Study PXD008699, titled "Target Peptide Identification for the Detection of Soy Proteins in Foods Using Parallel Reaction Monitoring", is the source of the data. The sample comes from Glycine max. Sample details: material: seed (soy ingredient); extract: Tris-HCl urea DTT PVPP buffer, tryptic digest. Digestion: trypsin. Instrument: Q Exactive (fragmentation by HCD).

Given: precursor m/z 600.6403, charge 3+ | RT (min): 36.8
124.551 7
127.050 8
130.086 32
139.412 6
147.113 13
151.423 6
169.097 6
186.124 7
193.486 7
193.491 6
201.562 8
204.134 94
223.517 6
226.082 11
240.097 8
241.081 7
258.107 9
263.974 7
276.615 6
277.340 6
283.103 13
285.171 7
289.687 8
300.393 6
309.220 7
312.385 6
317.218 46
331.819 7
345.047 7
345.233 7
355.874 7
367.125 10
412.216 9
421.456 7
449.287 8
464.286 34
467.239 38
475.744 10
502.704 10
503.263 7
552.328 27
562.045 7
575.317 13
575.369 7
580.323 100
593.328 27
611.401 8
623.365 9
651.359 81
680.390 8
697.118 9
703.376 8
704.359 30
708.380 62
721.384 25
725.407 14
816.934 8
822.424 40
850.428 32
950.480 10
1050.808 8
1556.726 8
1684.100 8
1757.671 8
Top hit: RFYLAGNQEQEFLK[Carbamidomethyl]
Posterior probability: 0.60
Alternatives: another sequence or form (0.40)
Observed mass: 1798.899 Da
Assigned peaks: [(186.124, "y1-18"), (204.134, "y1"), (240.097, "int QE-18"), (258.107, "int QE"), (317.218, "y2"), (464.286, "y3"), (467.239, "b3"), (475.744, "b8^2"), (552.328, "a4"), (575.317, "y4-18"), (580.323, "b4"), (593.328, "y4"), (623.365, "a5"), (651.359, "b5"), (680.390, "a6"), (703.376, "y5-18"), (704.359, "y5-17"), (708.380, "b6"), (721.384, "y5"), (822.424, "b7"), (850.428, "y6"), (950.480, "b8")]